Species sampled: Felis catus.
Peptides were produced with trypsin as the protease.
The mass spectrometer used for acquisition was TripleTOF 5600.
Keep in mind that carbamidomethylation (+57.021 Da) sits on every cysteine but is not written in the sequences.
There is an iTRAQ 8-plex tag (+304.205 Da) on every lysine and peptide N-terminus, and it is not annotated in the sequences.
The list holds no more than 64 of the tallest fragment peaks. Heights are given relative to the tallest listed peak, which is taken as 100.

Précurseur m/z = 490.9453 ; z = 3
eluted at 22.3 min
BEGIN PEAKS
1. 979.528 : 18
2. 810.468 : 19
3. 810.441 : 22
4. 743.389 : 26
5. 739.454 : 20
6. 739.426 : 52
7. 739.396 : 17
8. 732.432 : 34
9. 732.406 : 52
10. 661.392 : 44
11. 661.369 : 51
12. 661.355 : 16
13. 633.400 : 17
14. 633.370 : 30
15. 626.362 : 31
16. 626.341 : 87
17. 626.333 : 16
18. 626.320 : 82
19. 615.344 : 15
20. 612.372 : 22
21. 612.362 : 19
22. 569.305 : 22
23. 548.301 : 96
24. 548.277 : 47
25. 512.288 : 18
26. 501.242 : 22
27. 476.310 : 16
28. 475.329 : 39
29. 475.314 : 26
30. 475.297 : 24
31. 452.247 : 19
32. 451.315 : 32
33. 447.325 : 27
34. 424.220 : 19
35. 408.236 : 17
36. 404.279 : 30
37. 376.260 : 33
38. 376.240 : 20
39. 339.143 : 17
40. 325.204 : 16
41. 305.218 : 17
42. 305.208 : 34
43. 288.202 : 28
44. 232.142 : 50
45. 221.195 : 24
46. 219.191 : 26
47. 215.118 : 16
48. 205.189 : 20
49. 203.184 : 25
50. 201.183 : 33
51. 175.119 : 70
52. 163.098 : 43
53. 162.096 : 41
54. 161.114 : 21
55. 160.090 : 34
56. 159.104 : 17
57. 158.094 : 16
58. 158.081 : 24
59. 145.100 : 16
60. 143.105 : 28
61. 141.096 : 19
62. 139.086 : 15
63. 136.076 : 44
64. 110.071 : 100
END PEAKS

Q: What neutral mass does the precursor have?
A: Take the m/z, subtract 1.00728, multiply what remains by 3, and you get 1469.814 Da.

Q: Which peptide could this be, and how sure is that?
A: ADGLALGGSHLR
Estimated confidence: 99%

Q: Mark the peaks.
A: 110.071 [H immonium], 158.094 [y1-NH3+], 175.119 [y1+], 288.202 [y2+], 339.143 [int(GGSH)], 408.236 [y3-NH3+], 512.288 [y4+], 548.301 [b3+], 569.305 [y5+], 626.333 [y6+], 661.392 [b4+], 732.432 [b5+], 739.426 [y7+], 810.468 [y8+]

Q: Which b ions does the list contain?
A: b3, b4 and b5.